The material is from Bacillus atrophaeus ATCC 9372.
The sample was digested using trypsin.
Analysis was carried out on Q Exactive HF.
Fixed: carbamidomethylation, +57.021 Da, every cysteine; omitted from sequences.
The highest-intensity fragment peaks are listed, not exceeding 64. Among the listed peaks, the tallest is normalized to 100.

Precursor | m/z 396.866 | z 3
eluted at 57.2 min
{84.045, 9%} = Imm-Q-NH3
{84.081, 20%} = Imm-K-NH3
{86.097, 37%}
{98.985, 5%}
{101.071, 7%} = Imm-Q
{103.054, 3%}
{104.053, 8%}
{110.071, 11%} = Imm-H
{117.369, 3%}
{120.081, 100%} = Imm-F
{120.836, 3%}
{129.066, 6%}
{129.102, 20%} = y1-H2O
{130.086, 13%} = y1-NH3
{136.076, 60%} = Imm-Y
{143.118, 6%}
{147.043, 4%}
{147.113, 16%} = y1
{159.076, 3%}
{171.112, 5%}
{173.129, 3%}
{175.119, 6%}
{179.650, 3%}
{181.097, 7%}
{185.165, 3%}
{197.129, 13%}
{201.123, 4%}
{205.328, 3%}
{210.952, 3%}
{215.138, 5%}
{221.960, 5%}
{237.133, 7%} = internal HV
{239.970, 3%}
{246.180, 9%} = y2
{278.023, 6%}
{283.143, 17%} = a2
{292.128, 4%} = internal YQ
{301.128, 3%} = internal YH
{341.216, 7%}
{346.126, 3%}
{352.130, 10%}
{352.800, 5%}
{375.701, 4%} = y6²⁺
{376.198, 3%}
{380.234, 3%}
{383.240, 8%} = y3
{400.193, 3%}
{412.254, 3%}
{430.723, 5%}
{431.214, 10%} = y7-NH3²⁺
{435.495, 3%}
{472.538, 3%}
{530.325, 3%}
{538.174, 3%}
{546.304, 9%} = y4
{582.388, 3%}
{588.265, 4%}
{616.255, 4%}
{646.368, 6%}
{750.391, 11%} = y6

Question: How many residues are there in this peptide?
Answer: Residues: 9.

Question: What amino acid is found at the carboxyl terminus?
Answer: K = lysine.

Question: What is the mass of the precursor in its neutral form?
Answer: 1187.576 Da, which is the difference m/z − 1.00728 multiplied by 3.

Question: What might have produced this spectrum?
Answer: FYQGFYHVK [99%]

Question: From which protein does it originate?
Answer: Cardiolipin synthase (BATR1942_16555, A0ABM5M1Y3), residues 311 to 319.

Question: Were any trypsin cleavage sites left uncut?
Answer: No site was missed.

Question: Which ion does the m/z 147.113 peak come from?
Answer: Ion y1 is the peak at m/z 147.113: the last residue (K), charge 1+.

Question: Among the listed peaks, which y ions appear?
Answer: y1, y2, y3, y4 and y6.